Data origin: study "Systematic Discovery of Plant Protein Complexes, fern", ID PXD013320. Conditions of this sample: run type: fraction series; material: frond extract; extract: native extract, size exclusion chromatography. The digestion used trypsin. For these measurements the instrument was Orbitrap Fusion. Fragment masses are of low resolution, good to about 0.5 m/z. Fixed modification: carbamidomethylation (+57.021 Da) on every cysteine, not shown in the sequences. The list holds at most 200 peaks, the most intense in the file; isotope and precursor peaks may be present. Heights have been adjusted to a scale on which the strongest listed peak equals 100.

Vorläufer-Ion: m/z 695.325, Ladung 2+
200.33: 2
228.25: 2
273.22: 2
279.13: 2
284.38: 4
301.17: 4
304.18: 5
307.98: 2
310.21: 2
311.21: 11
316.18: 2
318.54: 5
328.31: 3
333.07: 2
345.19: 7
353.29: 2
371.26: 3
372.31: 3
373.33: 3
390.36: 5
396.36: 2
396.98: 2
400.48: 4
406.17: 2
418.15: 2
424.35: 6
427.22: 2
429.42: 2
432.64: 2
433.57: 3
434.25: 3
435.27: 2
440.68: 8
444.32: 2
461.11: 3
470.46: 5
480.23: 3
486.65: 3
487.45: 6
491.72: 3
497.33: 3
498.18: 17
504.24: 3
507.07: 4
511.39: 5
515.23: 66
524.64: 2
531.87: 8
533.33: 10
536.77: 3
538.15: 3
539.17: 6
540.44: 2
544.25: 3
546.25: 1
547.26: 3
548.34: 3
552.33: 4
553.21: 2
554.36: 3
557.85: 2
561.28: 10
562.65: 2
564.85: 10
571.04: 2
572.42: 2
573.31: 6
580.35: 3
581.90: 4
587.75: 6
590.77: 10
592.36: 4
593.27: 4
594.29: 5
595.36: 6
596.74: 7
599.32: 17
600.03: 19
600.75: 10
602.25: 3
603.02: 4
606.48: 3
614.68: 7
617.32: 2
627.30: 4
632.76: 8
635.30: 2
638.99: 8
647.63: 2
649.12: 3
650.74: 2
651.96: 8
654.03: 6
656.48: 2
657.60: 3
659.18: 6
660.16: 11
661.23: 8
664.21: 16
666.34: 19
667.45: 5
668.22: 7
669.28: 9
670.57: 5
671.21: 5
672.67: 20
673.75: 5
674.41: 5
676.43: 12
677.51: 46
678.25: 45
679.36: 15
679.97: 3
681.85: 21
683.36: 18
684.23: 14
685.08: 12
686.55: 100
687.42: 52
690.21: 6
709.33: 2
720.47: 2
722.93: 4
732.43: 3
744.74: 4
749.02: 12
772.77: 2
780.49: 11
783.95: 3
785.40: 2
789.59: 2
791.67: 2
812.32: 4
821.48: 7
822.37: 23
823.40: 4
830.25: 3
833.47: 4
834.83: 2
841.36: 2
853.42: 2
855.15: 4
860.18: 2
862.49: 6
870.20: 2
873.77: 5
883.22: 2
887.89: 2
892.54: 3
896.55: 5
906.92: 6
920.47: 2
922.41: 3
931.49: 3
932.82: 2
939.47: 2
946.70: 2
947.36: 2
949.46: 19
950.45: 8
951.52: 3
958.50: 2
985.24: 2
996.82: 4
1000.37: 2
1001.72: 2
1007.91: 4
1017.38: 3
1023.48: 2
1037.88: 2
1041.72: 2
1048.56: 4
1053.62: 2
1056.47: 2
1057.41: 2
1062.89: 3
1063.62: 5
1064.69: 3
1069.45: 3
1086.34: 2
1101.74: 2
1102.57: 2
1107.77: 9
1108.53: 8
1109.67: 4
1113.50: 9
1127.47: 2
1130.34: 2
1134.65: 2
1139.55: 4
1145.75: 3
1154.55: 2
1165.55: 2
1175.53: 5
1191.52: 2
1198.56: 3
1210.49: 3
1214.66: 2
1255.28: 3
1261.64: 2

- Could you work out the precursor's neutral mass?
  The value is 1388.635 Da, the product of (m/z − 1.00728) and 2.

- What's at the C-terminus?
  That is arginine (R).

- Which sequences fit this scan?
  QAQLQMEQEER (99%)

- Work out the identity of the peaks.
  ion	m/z
y2	304.18
b3-H2O	310.21
b3-NH3	311.21
b3	328.31
b5-NH3	552.33
b5-NH3 iso1	553.21
y4	561.28
b6-NH3	683.36
precursor-H2O(2+)	686.55
b7-NH3	812.32
b8-H2O	939.47
y7	949.46
y7 iso1	950.45
b9-NH3	1069.45
y10	1261.64

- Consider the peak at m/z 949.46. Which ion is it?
  m/z 949.46 represents y7, namely the last 7 residues (QMEQEER), charge 1+.

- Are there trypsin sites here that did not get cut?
  There are none.

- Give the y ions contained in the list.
  y2, y4, y7 and y10.